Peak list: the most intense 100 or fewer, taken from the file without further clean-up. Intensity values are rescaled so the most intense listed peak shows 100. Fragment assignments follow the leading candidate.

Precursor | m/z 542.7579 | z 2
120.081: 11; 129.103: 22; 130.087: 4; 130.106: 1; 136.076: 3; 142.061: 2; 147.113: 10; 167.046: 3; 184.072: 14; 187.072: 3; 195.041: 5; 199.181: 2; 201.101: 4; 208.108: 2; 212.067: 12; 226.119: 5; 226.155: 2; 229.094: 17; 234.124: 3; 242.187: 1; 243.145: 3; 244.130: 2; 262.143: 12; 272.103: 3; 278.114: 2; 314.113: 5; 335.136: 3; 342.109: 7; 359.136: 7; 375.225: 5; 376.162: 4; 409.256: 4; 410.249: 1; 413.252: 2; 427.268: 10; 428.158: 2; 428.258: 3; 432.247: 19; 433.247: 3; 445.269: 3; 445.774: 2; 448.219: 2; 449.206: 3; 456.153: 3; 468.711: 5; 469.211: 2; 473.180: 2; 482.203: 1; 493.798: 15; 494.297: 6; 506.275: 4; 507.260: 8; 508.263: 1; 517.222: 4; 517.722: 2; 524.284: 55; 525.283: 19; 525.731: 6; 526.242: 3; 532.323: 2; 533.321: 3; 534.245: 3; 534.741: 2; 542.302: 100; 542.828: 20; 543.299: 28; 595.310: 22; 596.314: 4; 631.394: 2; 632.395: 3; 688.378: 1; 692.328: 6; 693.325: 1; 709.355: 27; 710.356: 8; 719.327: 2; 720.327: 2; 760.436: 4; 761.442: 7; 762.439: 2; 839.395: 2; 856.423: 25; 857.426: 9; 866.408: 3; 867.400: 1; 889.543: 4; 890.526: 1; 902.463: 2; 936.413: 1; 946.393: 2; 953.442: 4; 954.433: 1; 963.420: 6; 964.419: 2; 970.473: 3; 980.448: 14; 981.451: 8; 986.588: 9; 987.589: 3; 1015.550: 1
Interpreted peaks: 147.113: y1 +K; 262.143: y2 +D; 375.225: y3 +L; 432.247: y4 +G; 595.310: y5 +Y; 709.355: y6 +N; 856.423: y7 +F; 970.473: y8 +N; 229.094: b2 +NN; 376.162: b3 +F; 129.103: y1-H2O; 130.087: y1-NH3; 244.130: y2-H2O; 692.328: y6-NH3; 839.395: y7-NH3; 953.442: y8-NH3; 212.067: b2-NH3; 359.136: b3-NH3; 473.180: b4-NH3; 201.101: a2; 534.245: p-NH3++; 335.136: int NYG; 448.219: int NYGL; 449.206: int YGLD; 482.203: int FNYG; 120.081: imm. F; 136.076: imm. Y; 130.106: y1-H2O M+1; 433.247: y4 M+1; 596.314: y5 M+1; 693.325: y6-NH3 M+1; 710.356: y6 M+1; 857.426: y7 M+1
Top hit: NNFNYGLDK (99%)
Mods: none | Mass error: +2.5 ppm | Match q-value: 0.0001 | Order not shown by the fragments: none

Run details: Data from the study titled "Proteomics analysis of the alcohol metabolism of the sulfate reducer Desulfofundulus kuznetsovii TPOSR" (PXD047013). The material is from Desulfofundulus sp. TPOSR. Recorded for this sample: strain: TPOSR (DSM 110707); genome: GCF_011393055.1; material: cells; treatment: lactate (20 mM) as electron donor; time: mid-exponential phase. The peptides result from digestion with trypsin. MS/MS on Orbitrap Exploris 480, fragmentation by HCD.